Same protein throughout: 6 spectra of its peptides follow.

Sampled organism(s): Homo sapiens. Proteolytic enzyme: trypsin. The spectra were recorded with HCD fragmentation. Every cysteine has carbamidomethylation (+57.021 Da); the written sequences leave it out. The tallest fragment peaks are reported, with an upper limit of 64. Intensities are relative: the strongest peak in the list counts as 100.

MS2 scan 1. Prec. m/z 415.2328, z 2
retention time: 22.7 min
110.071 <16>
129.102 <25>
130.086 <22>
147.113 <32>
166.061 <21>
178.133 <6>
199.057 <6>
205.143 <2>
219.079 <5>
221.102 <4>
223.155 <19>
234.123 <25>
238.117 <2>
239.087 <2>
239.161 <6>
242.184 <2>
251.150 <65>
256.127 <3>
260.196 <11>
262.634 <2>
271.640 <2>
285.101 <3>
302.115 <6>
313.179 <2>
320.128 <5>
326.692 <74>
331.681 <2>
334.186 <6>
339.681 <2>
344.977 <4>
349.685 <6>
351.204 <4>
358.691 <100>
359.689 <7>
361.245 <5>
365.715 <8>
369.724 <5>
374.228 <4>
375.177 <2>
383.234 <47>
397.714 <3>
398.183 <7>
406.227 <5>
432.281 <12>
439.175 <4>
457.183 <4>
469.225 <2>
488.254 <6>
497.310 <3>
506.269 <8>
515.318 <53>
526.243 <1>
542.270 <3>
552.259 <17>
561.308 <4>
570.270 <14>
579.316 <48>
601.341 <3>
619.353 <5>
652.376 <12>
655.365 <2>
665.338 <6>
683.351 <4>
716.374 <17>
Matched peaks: 147.11 y1+ +K, 260.20 y2+ +L, 361.25 y3+ +T, 432.28 y4+ +A, 579.32 y5+ +M(+15.99), 716.37 y6+ +H, 358.69 y6++, 251.15 b2+ +LH, 398.18 b3+ +M(+15.99), 469.23 b4+ +A, 570.27 b5+ +T, 683.35 b6+ +L, 129.10 y1-H2O+, 130.09 y1-NH3+, 242.18 y2-H2O+, 515.32 y5-CH4SO+, 561.31 y5-H2O+, 652.38 y6-CH4SO+, 326.69 y6-CH4SO++, 349.69 y6-H2O++, 334.19 b3-CH4SO+, 506.27 b5-CH4SO+, 552.26 b5-H2O+, 619.35 b6-CH4SO+, 665.34 b6-H2O+, 223.16 a2+, 383.23 precursor-CH4SO++, 406.23 precursor-H2O++, 219.08 internal M(+15.99)A, 285.10 internal HM(+15.99), 302.12 internal M(+15.99)AT-H2O, 320.13 internal M(+15.99)AT, 457.18 internal HM(+15.99)AT, 110.07 immonium H
Ranking:
  LHM(+15.99)ATLK	99%

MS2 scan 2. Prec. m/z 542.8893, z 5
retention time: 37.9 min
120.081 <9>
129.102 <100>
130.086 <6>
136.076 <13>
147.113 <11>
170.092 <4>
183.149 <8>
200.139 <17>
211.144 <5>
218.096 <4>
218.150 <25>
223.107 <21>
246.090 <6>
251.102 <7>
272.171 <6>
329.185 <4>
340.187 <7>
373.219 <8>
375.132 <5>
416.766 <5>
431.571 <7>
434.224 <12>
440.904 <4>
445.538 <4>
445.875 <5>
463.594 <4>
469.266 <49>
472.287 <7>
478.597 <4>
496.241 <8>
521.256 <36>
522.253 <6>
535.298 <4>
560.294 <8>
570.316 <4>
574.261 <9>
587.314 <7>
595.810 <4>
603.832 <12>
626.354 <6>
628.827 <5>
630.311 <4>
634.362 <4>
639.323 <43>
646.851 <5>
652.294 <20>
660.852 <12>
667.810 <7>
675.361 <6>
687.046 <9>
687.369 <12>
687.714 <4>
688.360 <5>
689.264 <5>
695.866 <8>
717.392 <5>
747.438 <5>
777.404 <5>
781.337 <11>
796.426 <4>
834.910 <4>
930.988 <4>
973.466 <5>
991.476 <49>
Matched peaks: 147.11 y1+ +K, 218.15 y2+ +A, 434.22 y4+ +SE, 521.26 y5+ +S, 652.29 y6+ +M, 781.34 y7+ +E, 991.48 y9+ +PL, 496.24 y9++, 560.29 y10++ +K, 595.81 y11++ +A, 639.32 y12++ +S, 695.87 y13++ +I, 777.40 y14++ +Y, 834.91 y15++ +D, 675.36 y18+++ +KVK, 200.14 b2+ +AK, 574.26 b5+ +NME, 660.85 b11++, 440.90 b11+++, 717.39 b12++ +I, 478.60 b12+++, 796.43 b14++ +SA, 687.05 b18+++, 129.10 y1-H2O+, 130.09 y1-NH3+, 329.19 y3-H2O+, 973.47 y9-H2O+, 570.32 b10-H2O++, 183.15 internal PL-CO, 211.14 internal PL, 218.10 internal NM-CO, 246.09 internal NM, 340.19 internal PLE, 375.13 internal NME, 136.08 immonium Y
Ranking:
  AKNMEIKVKDYISAKPLEMSSEAK	99%

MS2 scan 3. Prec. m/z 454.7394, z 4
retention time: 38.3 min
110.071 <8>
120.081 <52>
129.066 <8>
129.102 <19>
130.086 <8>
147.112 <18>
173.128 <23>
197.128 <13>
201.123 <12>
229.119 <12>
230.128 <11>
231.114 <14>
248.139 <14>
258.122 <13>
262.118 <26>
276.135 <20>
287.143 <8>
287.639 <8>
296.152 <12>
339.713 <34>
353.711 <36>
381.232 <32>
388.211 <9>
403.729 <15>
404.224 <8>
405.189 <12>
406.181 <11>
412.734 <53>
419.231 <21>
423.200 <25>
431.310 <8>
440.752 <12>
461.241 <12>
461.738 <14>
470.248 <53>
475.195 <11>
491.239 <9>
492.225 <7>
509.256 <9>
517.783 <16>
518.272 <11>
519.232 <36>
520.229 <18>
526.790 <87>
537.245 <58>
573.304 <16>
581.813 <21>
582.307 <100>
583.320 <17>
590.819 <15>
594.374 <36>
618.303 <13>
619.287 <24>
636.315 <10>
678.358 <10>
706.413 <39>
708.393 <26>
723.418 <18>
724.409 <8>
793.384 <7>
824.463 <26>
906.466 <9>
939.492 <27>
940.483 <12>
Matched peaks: 147.11 y1+ +K, 431.31 y3+ +RK, 594.37 y4+ +Y, 723.42 y5+ +E, 824.46 y6+ +T, 412.73 y6++, 939.49 y7+ +D, 470.25 y7++, 526.79 y8++ +L, 590.82 y9++ +Q, 276.14 b2+ +QF, 423.20 b3+ +F, 537.25 b4+ +N, 636.32 b5+ +V, 129.10 y1-H2O+, 130.09 y1-NH3+, 403.73 y6-H2O++, 404.22 y6-NH3++, 461.24 y7-H2O++, 461.74 y7-NH3++, 517.78 y8-H2O++, 518.27 y8-NH3++, 581.81 y9-H2O++, 582.31 y9-NH3++, 258.12 b2-H2O+, 405.19 b3-H2O+, 406.18 b3-NH3+, 519.23 b4-H2O+, 618.30 b5-H2O+, 619.29 b5-NH3+, 248.14 a2+, 201.12 internal LD-CO, 229.12 internal LD, 262.12 internal FN, 120.08 immonium F
Ranking:
  QFFNVQLDTEYRKK	99%

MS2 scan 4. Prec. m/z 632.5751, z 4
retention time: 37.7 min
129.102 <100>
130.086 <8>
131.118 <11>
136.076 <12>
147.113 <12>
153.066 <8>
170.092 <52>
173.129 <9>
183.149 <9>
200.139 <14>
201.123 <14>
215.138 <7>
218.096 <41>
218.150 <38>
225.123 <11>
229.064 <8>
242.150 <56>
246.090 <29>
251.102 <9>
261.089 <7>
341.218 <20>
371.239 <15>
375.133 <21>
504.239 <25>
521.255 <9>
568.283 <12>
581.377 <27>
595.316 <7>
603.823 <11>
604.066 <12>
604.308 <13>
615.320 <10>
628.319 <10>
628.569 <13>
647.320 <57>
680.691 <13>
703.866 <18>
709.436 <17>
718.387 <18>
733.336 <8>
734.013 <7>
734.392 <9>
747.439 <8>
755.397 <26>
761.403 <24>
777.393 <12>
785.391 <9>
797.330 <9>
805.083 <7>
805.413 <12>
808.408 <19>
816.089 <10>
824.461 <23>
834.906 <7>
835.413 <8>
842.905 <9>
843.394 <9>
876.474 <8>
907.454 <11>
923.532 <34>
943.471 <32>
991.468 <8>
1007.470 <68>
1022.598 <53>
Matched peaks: 147.11 y1+ +K, 218.15 y2+ +A, 521.26 y5+ +SSE, 797.33 y7+ +EM(+15.99), 1007.47 y9+ +PL, 504.24 y9++, 568.28 y10++ +K, 647.32 y12++ +SA, 703.87 y13++ +I, 785.39 y14++ +Y, 842.91 y15++ +D, 680.69 y18+++ +KVK, 718.39 y19+++ +I, 761.40 y20+++ +E, 805.08 y21+++ +M, 604.07 y21++++, 246.09 b2+ +NM, 375.13 b3+ +E, 129.10 y1-H2O+, 130.09 y1-NH3+, 200.14 y2-H2O+, 201.12 y2-NH3+, 733.34 y7-CH4SO+, 943.47 y9-CH4SO+, 615.32 y12-CH4SO++, 229.06 b2-NH3+, 218.10 a2+, 628.32 precursor-NH3++++, 136.08 immonium Y, 628.57 precursor-NH3++++ iso1, 805.41 y21+++ iso1
Ranking:
  NMEIKVKDYISAKPLEM(+15.99)SSEAK	99%

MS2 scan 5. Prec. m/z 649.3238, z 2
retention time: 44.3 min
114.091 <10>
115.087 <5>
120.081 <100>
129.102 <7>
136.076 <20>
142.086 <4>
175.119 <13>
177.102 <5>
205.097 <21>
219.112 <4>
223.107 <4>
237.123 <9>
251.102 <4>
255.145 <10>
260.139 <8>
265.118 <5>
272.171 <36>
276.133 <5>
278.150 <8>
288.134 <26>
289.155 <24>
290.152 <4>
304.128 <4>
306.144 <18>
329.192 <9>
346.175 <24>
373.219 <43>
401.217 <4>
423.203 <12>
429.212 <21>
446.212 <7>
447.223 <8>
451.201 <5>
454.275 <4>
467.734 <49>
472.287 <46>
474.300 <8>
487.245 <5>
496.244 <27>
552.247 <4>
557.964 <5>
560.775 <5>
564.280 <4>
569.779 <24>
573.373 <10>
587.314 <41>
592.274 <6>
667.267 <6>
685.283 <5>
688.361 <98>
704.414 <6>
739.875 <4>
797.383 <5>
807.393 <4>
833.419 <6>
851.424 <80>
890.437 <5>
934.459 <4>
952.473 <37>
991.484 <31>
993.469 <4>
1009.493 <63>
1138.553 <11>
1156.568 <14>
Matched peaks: 175.12 y1+ +R, 272.17 y2+ +P, 373.22 y3+ +T, 472.29 y4+ +V, 587.31 y5+ +D, 688.36 y6+ +T, 851.42 y7+ +Y, 952.47 y8+ +T, 1009.49 y9+ +G, 1156.57 y10+ +F, 142.09 b1+ +(+42.01)-V, 289.16 b2+ +F, 346.18 b3+ +G, 447.22 b4+ +T, 255.15 y2-NH3+, 454.28 y4-H2O+, 833.42 y7-H2O+, 934.46 y8-H2O+, 467.73 y8-H2O++, 991.48 y9-H2O+, 496.24 y9-H2O++, 1138.55 y10-H2O+, 569.78 y10-H2O++, 429.21 b4-H2O+, 592.27 b5-H2O+, 114.09 a1+, 177.10 internal FG-CO, 205.10 internal FG, 237.12 internal TY-CO, 265.12 internal TY, 288.13 internal FGT-H2O, 306.14 internal FGT, 120.08 immonium F, 136.08 immonium Y
Ranking:
  (+42.01)-VFGTYTDVTPR	99%

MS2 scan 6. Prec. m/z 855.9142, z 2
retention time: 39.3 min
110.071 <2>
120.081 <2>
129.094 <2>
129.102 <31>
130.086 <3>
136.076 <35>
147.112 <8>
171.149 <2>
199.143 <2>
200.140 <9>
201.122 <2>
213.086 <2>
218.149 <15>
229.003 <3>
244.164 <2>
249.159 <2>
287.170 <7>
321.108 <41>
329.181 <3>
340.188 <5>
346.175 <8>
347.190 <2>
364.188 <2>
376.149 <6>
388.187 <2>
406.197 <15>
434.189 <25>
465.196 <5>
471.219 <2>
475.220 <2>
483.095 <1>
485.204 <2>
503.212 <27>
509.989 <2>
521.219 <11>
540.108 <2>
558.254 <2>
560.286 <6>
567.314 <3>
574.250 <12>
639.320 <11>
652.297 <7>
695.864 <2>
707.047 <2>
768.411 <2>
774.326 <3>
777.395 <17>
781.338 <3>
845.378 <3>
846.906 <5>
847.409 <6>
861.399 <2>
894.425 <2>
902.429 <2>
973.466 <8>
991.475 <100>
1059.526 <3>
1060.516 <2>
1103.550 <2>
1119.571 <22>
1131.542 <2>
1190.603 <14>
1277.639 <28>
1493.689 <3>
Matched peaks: 147.11 y1+ +K, 218.15 y2+ +A, 347.19 y3+ +E, 652.30 y6+ +MSS, 781.34 y7+ +E, 894.43 y8+ +L, 991.48 y9+ +P, 1119.57 y10+ +K, 560.29 y10++, 1190.60 y11+ +A, 1277.64 y12+ +S, 695.86 y13++ +I, 777.40 y14++ +Y, 321.11 b2+ +(+42.01)-DY, 434.19 b3+ +I, 521.22 b4+ +S, 1059.53 b9+, 1493.69 b13+, 129.10 y1-H2O+, 130.09 y1-NH3+, 200.14 y2-H2O+, 201.12 y2-NH3+, 329.18 y3-H2O+, 973.47 y9-H2O+, 503.21 b4-H2O+, 574.25 b5-H2O+, 406.20 a3+, 846.91 precursor-H2O++, 847.41 precursor-NH3++, 287.17 internal SAK, 340.19 internal PLE, 346.18 internal YIS-H2O, 364.19 internal YIS, 558.25 internal PLEMS, 136.08 immonium Y
Ranking:
  (+42.01)-DYISAKPLEMSSEAK	99%

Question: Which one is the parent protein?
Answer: StAR-related lipid transfer protein 7, mitochondrial (STARD7, Q9NQZ5).

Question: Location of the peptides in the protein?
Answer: VFGTYTDVTPR (167-177), QFFNVQLDTEYRKK (178-191), LHMATLK (318-324), AKNMEIKVKDYISAKPLEMSSEAK (325-348), NMEIKVKDYISAKPLEMSSEAK (327-348), DYISAKPLEMSSEAK (334-348).

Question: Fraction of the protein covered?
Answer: In residues: 56 of 370, or 15%.